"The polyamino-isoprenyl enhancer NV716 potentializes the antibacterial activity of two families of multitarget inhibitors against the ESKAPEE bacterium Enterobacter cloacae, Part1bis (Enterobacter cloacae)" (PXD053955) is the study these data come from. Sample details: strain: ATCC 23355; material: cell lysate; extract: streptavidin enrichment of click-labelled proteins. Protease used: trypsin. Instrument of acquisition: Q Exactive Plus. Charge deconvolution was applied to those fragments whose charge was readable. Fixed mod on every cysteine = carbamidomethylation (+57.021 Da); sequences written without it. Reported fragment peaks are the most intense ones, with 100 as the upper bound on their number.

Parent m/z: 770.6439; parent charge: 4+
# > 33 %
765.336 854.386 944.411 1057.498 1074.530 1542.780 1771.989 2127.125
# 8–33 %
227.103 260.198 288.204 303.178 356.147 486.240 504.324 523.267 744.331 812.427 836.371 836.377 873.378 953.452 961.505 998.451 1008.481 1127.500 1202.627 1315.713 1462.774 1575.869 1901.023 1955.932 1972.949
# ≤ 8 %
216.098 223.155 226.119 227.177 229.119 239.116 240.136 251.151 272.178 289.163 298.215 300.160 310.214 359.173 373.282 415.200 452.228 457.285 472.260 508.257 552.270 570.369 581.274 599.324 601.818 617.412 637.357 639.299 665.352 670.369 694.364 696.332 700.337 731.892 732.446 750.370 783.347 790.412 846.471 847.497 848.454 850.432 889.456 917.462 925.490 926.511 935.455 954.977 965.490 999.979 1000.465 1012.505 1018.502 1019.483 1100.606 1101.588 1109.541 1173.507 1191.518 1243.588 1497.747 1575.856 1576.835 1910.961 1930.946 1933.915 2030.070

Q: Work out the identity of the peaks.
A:
288.204  y2 +IR
1074.530  y9
1202.627  y10 +K
601.818  y10++
1315.713  y11 +I
1462.774  y12 +F
731.892  y12++
1575.856  y13 +L
1771.989  y15 +PV
1901.023  y16 +E
2030.070  y17 +E
2127.125  y18 +P
251.151  b2 +HI
508.257  b4 +QE
639.299  b5 +M
783.347  b7 +GS
854.386  b8 +A
953.452  b9 +V
1057.498  y9-NH3
765.336  b7-H2O
836.371  b8-H2O
935.455  b9-H2O
581.274  b11-H2O++
223.155  a2
216.098  GSA internal
227.103  PE internal
229.119  DI internal
310.214  PVL internal
356.147  PEE internal
457.285  PVLF internal
552.270  PEEPV internal
570.369  PVLFI internal
665.352  PEEPVL internal

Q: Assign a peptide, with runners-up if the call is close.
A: HIQEMGSAVPEEPVLFIKPETALCDIR [99%]

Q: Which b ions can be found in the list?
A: b2, b4, b5, b7, b8 and b9.

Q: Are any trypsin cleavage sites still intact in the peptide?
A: No missed cleavages.

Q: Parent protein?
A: Isomerase/hydrolase (TUM16652_23400, A0ABD0BQH3), residues 29 to 55 (other genes whose proteins hold it: 1).

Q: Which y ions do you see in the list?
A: y2, y9, y10, y11, y12, y13, y15, y16, y17 and y18.